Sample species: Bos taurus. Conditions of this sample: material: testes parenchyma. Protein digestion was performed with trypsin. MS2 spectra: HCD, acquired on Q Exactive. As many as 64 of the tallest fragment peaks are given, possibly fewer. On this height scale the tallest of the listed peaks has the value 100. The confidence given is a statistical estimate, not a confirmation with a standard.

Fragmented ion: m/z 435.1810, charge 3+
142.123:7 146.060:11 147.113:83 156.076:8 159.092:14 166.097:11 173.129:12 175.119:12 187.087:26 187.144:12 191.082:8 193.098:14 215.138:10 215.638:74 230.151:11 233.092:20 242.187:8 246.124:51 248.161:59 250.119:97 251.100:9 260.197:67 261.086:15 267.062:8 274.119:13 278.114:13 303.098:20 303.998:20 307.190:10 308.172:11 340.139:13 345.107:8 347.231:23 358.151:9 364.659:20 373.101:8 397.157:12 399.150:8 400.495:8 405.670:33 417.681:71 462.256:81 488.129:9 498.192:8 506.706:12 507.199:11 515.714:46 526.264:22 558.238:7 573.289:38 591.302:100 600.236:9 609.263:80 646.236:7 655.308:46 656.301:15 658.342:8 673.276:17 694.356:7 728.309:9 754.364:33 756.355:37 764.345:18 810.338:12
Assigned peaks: y(1) at 147.113 | immonium W at 159.092 | a(2) at 246.124 | b(2) at 274.119 | int(GYH) at 358.151 | y(6)-NH3(2+) at 397.157 | y(6)(2+) at 405.670 | y(8)-H2O(2+) at 506.706 | y(8)-NH3(2+) at 507.199 | y(8)(2+) at 515.714 | y(4) at 558.238 | y(9)-NH3(2+) at 600.236 | y(5) at 673.276 | y(6) at 810.338
Potential peptides:
#1 SWGYHDC(+57.02)NHK, 0.99
Elemental formula: C56H74N18O17S
Calculated mass: 1302.5200 Da
Explained intensity: 21%
Bonds covered: 5 of 9
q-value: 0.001
Protein match: CD5 molecule like (CD5L, A6QNW7)
Protein positions: 428-437
Species: Bos taurus
Precursor neutral mass: 1302.521 Da